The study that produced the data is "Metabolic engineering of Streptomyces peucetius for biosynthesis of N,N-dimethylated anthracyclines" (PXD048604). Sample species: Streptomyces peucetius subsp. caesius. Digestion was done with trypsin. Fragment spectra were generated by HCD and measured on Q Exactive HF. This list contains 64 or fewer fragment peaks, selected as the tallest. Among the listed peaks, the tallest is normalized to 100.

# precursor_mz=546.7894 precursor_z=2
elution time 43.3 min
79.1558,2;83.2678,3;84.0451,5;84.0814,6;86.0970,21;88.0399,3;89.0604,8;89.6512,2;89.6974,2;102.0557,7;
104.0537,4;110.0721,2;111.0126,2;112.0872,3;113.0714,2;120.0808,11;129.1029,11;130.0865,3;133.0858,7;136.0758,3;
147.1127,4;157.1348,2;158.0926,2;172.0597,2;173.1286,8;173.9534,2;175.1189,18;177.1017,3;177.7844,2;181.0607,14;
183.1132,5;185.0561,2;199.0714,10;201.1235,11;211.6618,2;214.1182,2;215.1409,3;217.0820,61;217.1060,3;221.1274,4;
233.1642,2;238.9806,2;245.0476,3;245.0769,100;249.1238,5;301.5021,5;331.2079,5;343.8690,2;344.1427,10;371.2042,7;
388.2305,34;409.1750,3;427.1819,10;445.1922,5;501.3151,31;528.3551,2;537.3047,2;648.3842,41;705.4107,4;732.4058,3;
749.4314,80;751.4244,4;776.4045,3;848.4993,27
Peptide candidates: {"DEVTFLGGVR": "50%", "DEVTFIGGVR": "50%"}
Mass alone cannot separate the I and L versions.
Neutral mass: 1091.564 Da
Annotated peaks (first sequence): b2+ (245.0769), y7+ (749.4314), a2+ (217.0820), y6+ (648.3842), y4+ (388.2305), y5+ (501.3151), y8+ (848.4993), immonium L/I (86.0970), y1+ (175.1189), immonium F (120.0808), internal VT (201.1235), b4-H2O+ (427.1819), b3+ (344.1427), internal VT-CO (173.1286), immonium E (102.0557), y4-NH3+ (371.2042), immonium E-H2O (84.0451), internal VT-H2O (183.1132), b4+ (445.1922), y3+ (331.2079), internal TF (249.1238), internal TF-CO (221.1274), y7-NH3+ (732.4058), a1+ (88.0399), immonium R-NH3 (112.0872), internal GGV (214.1182), y1-NH3+ (158.0926)